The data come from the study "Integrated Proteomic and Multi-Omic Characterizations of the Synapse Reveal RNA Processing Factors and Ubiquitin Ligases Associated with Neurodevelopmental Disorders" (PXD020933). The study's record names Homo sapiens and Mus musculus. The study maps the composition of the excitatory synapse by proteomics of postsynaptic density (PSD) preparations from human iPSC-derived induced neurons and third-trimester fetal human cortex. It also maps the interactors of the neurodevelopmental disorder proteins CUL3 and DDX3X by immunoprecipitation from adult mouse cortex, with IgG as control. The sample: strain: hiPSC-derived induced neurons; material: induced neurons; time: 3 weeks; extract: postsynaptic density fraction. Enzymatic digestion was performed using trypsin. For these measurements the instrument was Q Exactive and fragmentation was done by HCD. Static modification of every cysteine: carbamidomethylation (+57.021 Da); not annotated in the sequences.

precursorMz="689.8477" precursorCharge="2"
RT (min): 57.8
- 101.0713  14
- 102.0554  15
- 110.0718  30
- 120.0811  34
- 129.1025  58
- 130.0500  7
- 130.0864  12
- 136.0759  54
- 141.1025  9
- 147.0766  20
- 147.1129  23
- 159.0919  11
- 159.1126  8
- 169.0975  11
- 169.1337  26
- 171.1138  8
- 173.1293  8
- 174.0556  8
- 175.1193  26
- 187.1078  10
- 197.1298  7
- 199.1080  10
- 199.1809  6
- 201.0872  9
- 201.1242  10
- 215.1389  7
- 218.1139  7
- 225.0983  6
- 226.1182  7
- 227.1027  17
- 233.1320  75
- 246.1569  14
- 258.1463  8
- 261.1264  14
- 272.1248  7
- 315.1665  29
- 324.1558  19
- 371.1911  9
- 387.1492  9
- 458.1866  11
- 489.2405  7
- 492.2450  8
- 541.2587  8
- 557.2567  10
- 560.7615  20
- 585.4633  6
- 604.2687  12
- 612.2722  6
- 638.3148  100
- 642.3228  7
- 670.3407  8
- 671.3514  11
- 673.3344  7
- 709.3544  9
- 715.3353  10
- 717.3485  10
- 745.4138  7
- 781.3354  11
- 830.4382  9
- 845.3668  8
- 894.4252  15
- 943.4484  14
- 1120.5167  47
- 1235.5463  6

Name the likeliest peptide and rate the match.
ADAEAVLAPPEPAQ (prob. 99%)

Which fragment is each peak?
101.0713 → imm. Q
102.0554 → imm. E
130.0500 → y1-NH3
147.0766 → y1
201.0872 → y2-NH3
218.1139 → y2
272.1248 → int(AEA)
315.1665 → y3
324.1558 → int(PPE)
371.1911 → int(AEAV)
387.1492 → b4
458.1866 → b5
492.2450 → int(PPEPA)
541.2587 → y5
557.2567 → b6
638.3148 → y6
670.3407 → b7
709.3544 → y7

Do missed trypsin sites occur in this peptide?
Count: 0.

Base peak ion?
Peak m/z 638.3148 -> y6: the last 6 residues (PPEPAQ), charge 1+.